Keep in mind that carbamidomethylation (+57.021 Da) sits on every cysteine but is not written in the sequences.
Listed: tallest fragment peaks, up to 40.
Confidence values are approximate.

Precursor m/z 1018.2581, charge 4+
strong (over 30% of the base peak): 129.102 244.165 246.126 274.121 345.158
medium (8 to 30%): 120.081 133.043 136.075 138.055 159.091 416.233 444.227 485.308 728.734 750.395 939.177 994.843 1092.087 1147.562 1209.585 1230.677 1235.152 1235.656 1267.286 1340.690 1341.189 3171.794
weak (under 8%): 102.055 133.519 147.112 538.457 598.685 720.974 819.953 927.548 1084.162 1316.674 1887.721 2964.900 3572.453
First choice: CIAVGESDGSIWNPDGIDPKELEDFKLQHGSILGFPK at M+1
Certainty: 60%
Neutral mass: 4069.003 Da (M+1 peak)
Explained peaks: 147.11 = y1 +K; 244.17 = y2 +P; 1092.09 = y19 2+; 1340.69 = y24 2+; 274.12 = b2 +CI; 345.16 = b3 +A; 444.23 = b4 +V; 129.10 = y1-H2O; 133.04 = a1; 246.13 = a2; 416.23 = a4; 102.06 = imm(E); 120.08 = imm(F); 159.09 = imm(W); 1341.19 = y24 2+ isotope

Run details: Species sampled: Homo sapiens. The protein sample was treated with trypsin for digestion. Fragmentation was done with HCD.